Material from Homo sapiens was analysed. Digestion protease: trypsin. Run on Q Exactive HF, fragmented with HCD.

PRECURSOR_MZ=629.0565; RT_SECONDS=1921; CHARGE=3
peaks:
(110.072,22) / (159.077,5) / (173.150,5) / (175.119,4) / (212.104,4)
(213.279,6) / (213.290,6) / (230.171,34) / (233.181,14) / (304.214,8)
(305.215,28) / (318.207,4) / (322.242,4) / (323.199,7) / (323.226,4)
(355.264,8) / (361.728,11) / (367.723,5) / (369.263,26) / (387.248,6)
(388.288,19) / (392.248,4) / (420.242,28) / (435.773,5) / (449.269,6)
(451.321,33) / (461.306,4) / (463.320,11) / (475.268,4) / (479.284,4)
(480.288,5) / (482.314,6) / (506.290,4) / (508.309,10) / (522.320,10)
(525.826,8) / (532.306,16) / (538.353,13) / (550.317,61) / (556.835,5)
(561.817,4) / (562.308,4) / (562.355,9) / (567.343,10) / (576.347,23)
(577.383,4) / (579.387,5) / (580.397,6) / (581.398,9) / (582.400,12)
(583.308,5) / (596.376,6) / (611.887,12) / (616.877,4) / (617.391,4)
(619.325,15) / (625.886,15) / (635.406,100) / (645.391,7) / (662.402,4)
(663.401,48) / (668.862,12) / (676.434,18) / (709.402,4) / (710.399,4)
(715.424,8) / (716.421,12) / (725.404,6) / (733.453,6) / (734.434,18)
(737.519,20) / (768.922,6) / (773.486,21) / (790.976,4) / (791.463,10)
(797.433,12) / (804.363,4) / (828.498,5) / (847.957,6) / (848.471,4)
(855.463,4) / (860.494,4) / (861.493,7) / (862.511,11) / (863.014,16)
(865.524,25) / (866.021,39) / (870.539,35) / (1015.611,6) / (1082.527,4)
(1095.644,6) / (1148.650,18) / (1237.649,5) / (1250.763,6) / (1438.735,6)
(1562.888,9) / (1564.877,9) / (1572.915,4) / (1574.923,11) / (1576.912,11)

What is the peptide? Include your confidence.
- [+304.2071]-K[+304.2071]PESTVPSK[+304.2071] [0.99]

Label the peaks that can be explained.
intact tag 305.22, y3++ 318.21, b1++ 369.26, y1 451.32, b3++ 482.31, b4++ 525.83, y2 538.35, b5-H2O++ 567.34, b5++ 576.35, b6-H2O++ 616.88, y3-H2O 617.39, b6++ 625.89, y3 635.41, b1 737.52, y8 1148.65, b6 1250.76